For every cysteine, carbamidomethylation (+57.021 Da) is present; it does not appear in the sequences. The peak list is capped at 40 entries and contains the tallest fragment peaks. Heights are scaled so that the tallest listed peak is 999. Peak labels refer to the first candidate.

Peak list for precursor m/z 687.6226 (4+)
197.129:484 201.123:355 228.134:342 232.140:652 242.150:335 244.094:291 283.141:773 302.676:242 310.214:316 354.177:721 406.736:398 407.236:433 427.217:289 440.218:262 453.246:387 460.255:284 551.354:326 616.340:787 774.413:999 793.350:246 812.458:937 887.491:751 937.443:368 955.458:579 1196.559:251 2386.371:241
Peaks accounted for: 228.13: int(AGV), 232.14: y2, 283.14: int(PAN), 310.21: int(VLP), 354.18: int(PANA), 453.25: int(PANAV), 460.26: y4, 616.34: y6, 774.41: y8, 887.49: y9, 937.44: b8-H2O, 955.46: b8
Possible peptides:
1) APEQLETWLQVLPANAVLSAGVIDGR [60%]
2) another sequence or form [40%]
Precursor neutral mass: 2746.461 Da

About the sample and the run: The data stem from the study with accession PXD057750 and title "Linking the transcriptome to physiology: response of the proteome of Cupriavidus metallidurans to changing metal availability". Biological source: Cupriavidus metallidurans CH34. Sample details: medium: Tris-buffered mineral salt medium with sodium gluconate. Cleaved with trypsin. MS2 spectra: HCD, acquired on Orbitrap Exploris 480.